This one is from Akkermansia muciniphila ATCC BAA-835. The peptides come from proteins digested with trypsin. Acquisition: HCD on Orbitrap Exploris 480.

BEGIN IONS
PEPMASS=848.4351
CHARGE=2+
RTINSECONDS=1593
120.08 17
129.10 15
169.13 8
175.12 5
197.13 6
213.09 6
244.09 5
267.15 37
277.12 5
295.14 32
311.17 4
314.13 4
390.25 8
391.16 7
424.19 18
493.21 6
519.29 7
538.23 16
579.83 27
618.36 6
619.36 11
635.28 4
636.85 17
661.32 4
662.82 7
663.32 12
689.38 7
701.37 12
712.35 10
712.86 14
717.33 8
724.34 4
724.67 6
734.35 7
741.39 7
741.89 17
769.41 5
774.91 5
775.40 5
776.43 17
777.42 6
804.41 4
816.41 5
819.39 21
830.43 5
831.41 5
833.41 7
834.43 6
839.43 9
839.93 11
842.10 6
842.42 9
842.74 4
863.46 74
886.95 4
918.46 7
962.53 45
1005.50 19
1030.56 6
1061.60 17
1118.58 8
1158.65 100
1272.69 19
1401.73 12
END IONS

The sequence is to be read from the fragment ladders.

At charge 2+, a precursor m/z of 848.4351 gives a neutral mass of 1694.856 Da.

The y ions, taken from the C-terminus, build up from water plus a proton (19.018):
y? 390.25: +371.23 = a gap of unknown composition
y? 519.29: +129.04 = E
y? 618.36: +99.07 = V
y? 776.43: +158.07 = a gap that could be A + S, or G + T
y? 863.46: +87.03 = S
y? 962.53: +99.07 = V
y? 1061.60: +99.07 = V
y? 1158.65: +97.05 = P
y? 1272.69: +114.04 = N
y? 1401.73: +129.04 = E
What remains between the final y ion and the whole peptide (MH+)? 294.13 = tentatively F + F

b series, N-terminal residue first, counted from a proton (1.007):
b2 295.14: +294.13 = tentatively F + F
b3 424.19: +129.05 = E
b4 538.23: +114.04 = N
b5 635.28: +97.05 = P
b6 734.35: +99.07 = V
b7 833.41: +99.06 = V

Combined: <gap 294.13>ENPVVS<gap 158.07>VE<gap 371.23>. These steps give only the mass of each gap.

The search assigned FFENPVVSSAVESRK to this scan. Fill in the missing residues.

294.13 Da is FF, whose residues add up to 294.137.
158.07 Da is SA, whose residues add up to 158.069.
371.23 Da is SRK, whose residues add up to 371.228.
The whole peptide comes to 1694.863 Da, against 1694.856 measured.

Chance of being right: 0.90
Ion assignments: 120.08 is F immonium; 129.10 is y1-H2O; 169.13 is int PV-CO; 197.13 is int PV; 244.09 is int EN; 267.15 is a2; 277.12 is int FE; 295.14 is b2; 311.17 is int NPV; 390.25 is y3; 391.16 is int FEN; 424.19 is b3; 519.29 is y4; 538.23 is b4; 579.83 is y11²⁺; 618.36 is y5; 635.28 is b5; 636.85 is y12²⁺; 701.37 is y13²⁺; 717.33 is b6-NH3; 734.35 is b6; 774.91 is y14²⁺; 776.43 is y7; 833.41 is b7; 839.43 is precursor-H2O²⁺; 839.93 is precursor-NH3²⁺; 863.46 is y8; 962.53 is y9; 1061.60 is y10; 1158.65 is y11; 1272.69 is y12; 1401.73 is y13